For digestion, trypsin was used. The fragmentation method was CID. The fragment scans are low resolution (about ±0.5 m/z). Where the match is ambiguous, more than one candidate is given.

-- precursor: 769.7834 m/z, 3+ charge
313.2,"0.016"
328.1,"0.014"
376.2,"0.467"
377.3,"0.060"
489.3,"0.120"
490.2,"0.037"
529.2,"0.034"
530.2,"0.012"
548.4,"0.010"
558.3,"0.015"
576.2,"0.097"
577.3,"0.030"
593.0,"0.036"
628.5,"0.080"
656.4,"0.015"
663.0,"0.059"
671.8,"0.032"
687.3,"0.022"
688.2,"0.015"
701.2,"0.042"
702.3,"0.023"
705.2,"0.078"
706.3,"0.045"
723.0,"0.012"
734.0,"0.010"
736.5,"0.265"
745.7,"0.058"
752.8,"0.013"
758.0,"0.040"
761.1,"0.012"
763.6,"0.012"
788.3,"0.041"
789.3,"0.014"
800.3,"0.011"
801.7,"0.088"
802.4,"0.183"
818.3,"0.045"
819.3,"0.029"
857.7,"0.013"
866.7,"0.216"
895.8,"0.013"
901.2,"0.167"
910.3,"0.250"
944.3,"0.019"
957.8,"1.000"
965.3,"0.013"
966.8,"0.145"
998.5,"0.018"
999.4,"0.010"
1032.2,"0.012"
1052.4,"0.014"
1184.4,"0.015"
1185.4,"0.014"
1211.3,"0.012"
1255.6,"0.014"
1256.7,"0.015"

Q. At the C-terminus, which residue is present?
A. That is lysine (K).

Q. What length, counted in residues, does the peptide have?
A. The peptide is 17 residues long.

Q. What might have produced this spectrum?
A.
- (+229.16)-SLVTASPLWASFLESLK(+229.16), probability 99%

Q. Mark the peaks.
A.
| m/z | ion |
|---|---|
| 376.2 | y1 |
| 489.3 | y2 |
| 576.2 | y3 |
| 705.2 | y4 |
| 818.3 | y5 |
| 529.2 | b3 |
| 701.2 | b5 |
| 788.3 | b6 |
| 593.0 | b9++ |
| 628.5 | b10++ |
| 671.8 | b11++ |
| 745.7 | b12++ |
| 802.4 | b13++ |
| 866.7 | b14++ |
| 910.3 | b15++ |
| 966.8 | b16++ |
| 687.3 | y4-H2O |
| 736.5 | b12-H2O++ |
| 957.8 | b16-H2O++ |
| 901.2 | b15-H2O++ or b15-NH3++ |
| 377.3 | y1 isotope |
| 490.2 | y2 isotope |
| 530.2 | b3 isotope |
| 577.3 | y3 isotope |
| 702.3 | b5 isotope |
| 706.3 | y4 isotope |
| 789.3 | b6 isotope |
| 819.3 | y5 isotope |

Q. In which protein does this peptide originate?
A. Protein ecdysoneless homolog (Ecd, Q9CS74), residues 325 to 341.

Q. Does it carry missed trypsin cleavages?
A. Count: 0.